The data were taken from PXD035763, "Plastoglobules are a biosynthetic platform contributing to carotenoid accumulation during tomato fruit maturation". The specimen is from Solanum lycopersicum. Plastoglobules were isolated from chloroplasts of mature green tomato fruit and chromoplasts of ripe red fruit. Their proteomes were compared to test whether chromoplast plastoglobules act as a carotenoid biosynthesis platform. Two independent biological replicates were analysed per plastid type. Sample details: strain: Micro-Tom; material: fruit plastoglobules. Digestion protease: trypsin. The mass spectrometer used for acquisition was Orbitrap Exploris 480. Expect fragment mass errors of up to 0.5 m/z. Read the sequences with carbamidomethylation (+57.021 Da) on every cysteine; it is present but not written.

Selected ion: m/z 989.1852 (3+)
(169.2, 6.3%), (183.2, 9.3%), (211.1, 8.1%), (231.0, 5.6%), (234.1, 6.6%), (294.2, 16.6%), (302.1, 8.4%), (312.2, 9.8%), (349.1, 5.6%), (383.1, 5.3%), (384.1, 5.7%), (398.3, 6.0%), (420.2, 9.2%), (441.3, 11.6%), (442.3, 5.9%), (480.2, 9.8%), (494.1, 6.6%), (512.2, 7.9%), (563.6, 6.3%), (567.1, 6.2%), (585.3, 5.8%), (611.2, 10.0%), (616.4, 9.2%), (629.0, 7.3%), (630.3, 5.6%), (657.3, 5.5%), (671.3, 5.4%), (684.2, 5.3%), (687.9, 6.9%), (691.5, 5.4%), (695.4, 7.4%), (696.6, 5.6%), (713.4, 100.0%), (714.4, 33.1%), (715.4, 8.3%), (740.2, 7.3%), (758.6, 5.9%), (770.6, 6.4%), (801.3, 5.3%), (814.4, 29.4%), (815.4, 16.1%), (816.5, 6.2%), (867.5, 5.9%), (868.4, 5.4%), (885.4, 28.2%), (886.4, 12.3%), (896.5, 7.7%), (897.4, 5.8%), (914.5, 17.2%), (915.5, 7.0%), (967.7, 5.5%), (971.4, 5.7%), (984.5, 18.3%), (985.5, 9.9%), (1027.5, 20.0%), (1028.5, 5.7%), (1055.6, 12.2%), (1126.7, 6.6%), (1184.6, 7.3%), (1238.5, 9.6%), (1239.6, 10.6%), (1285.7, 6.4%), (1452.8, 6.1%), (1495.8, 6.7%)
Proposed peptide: ISGVSGEGAGVIVEGSAPITEAVATPPVADSK - confident
Mods: none; Elemental formula: C128H213N33O47; Theoretical neutral mass: 2964.5292 Da; Error: +1.6 ppm; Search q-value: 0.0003; Protein: Ripening regulated protein DDTFR10 (DDTFR10, A0A3Q7I245); Residues whose order the peaks leave open: I1-V11, E14-A17, P18-I19, P27-V28, S31-K32
Ions assigned: 183.2 [b2-H2O+], 234.1 [y2+], 349.1 [y3+], 420.2 [y4+], 616.4 [y6+], 695.4 [y7-H2O+], 713.4 [y7+], 714.4 [y7+ isotope], 814.4 [y8+], 867.5 [y9-H2O+], 885.4 [y9+], 886.4 [y9+ isotope], 896.5 [b11-H2O+], 914.5 [b11+], 915.5 [b11+ isotope], 984.5 [y10+], 985.5 [y10+ isotope], 1027.5 [b12+], 1028.5 [b12+ isotope], 1055.6 [y11+], 1126.7 [b13+], 1184.6 [y12+], 1285.7 [y13+], 1452.8 [b17-H2O+], 1495.8 [y15+]